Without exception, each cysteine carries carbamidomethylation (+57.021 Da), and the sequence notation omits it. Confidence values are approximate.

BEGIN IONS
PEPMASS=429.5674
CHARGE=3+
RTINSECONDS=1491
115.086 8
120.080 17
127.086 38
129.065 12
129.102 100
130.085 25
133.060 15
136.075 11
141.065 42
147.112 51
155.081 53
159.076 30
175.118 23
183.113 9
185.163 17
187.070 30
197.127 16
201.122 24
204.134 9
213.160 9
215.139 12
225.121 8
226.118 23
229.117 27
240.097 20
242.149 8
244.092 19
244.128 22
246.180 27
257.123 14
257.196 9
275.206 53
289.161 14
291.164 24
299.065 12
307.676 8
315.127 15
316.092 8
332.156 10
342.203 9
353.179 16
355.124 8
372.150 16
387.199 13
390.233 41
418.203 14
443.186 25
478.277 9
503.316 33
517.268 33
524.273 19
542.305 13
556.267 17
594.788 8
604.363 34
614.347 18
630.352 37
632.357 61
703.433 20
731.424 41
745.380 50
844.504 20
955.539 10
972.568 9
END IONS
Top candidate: ADQQLVEIDKK - 0.99
PTMs: none | Formula: C55H95N15O20 | Calculated mass: 1285.6878 Da | Error: -5.7 ppm | Matched intensity: 45% | Bond coverage: 9 of 10 | Protein's organism: Homo sapiens | Neutral mass: 1285.680 Da | Order taken from the database: A1-D2
Labelled peaks:
ion	m/z
y1-18	129.102
y1-17	130.085
y1	147.112
a2	159.076
b2	187.070
y2-18	257.196
y2	275.206
y5-18^2	307.676
b3	315.127
internal-LVE	342.203
internal-DQQ	372.150
y3	390.233
b4	443.186
y8-17^2	478.277
y4	503.316
y9-17^2	542.305
b5	556.267
y5-18	614.347
y5	632.357
y6	731.424
y7	844.504
y8-17	955.539
y8	972.568

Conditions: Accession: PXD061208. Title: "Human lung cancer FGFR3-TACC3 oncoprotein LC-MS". The sample derives from Homo sapiens. Conditions of this sample: strain: A549; material: cell lysate immunoprecipitate; genotype: FGFR3 overexpression; extract: anti-FLAG immunoprecipitation. Digestion protease: trypsin. MS/MS on Orbitrap Exploris 480, fragmentation by HCD.